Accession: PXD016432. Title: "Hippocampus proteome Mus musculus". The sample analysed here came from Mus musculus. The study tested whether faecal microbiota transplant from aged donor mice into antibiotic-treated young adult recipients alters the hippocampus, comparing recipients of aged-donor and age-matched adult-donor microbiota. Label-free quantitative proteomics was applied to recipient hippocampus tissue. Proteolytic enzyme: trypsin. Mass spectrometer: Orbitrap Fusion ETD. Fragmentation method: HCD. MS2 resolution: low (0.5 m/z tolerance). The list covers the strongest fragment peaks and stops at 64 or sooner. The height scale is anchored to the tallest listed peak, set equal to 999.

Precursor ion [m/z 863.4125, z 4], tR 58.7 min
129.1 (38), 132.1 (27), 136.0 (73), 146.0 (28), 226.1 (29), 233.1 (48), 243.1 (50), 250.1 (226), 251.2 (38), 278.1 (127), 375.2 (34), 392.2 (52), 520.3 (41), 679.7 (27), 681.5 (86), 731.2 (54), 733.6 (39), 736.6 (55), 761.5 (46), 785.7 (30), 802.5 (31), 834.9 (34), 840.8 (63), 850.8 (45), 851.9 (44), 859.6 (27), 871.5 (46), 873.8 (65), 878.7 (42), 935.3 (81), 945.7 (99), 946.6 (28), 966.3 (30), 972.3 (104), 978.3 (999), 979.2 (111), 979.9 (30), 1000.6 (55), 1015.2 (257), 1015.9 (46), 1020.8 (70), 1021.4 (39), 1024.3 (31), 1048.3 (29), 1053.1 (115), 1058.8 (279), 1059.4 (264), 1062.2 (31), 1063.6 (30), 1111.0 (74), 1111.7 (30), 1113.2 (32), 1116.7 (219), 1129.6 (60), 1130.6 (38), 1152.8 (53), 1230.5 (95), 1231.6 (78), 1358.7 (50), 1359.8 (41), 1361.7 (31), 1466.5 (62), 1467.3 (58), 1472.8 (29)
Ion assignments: 871.5 (y6) | 1000.6 (y7) | 1129.6 (y8) | 1230.5 (y9) | 1358.7 (y10) | 736.6 (y11++) | 878.7 (y14++) | 935.3 (y15++) | 945.7 (y23+++) | 978.3 (y24+++) | 1058.8 (y26+++) | 278.1 (b2) | 392.2 (b3) | 520.3 (b4) | 1111.0 (b19++) | 375.2 (b3-NH3) | 250.1 (a2) | 972.3 (y24-NH3+++ or y24-H2O+++) | 136.0 (imm. Y) | 1130.6 (y8 M+1) | 1231.6 (y9 M+1) | 1359.8 (y10 M+1)
Peptide call: NYNQPSEVTDRYDLGQVIKTEEFC(cam)EIFR (confidence 99%)
Modified residues: carbamidomethylation on C24; Molecular formula: C151H228N40O51S; Error: +0.3 ppm; Explained intensity: 53%; Backbone bonds with an ion: 12 of 27; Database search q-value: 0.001; Protein match: CaM kinase-like vesicle-associated protein (Camkv, Q3UHL1); Protein positions: 13-40; Organism: Mus musculus